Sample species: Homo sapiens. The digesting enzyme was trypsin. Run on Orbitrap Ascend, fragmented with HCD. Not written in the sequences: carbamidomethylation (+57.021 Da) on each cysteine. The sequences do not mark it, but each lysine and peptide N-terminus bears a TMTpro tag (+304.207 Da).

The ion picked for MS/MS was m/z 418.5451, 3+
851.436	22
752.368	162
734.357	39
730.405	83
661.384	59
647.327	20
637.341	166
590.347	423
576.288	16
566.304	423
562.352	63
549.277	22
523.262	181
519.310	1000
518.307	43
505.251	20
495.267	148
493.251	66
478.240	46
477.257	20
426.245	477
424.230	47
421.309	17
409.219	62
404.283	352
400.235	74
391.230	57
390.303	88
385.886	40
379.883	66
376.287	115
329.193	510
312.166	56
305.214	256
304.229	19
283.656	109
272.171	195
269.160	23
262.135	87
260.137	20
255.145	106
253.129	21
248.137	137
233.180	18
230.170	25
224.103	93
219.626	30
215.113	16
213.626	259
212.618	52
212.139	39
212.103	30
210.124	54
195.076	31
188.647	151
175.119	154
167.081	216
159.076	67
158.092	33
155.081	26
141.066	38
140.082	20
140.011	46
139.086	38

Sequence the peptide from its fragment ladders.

Given a precursor m/z of 418.5451 and a charge of 3+, the neutral mass equals 1252.613 Da.

Reading from the C-terminal end, the y series starts at water plus a proton (19.018):
y1 175.119: +156.101 = R
y2 272.171: +97.052 = P
y3 329.193: +57.022 = G
y4 426.245: +97.052 = P
What is left from the last y ion to MH+: 827.38 = unidentified residues

Beginning at a proton (1.007), read the b ions from the N-terminus:
b1 404.283: +403.276 = V with the terminal +304.21
b2 519.310: +115.027 = D
b3 590.347: +71.037 = A
b4 661.384: +71.037 = A

Given the precursor mass, the b ion at 661.384 and the y ion at 426.245 break bonds that are 167.00 apart: S(+79.97)

The matching peptide is VDAAS(ph)PGPR; 1252.614 Da is its calculated mass.

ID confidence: very strong, 99%
Explained peaks: int. PG at 155.081, y1-NH3 at 158.092, y1 at 175.119, y4 2+ at 213.626, y5-H3PO4 2+ at 248.137, y2-NH3 at 255.145, y2 at 272.171, y6-H3PO4 2+ at 283.656, whole tag at 305.214, y3-NH3 at 312.166, y3 at 329.193, a1 at 376.287, p-H3PO4 3+ at 385.886, b1 at 404.283, y4-NH3 at 409.219, y4 at 426.245, y5-H3PO4 at 495.267, b2 at 519.310, a3 at 562.352, y6-H3PO4 at 566.304, b3 at 590.347, y7-H3PO4 at 637.341, b4 at 661.384, b5-H3PO4 at 730.405, y8-H3PO4 at 752.368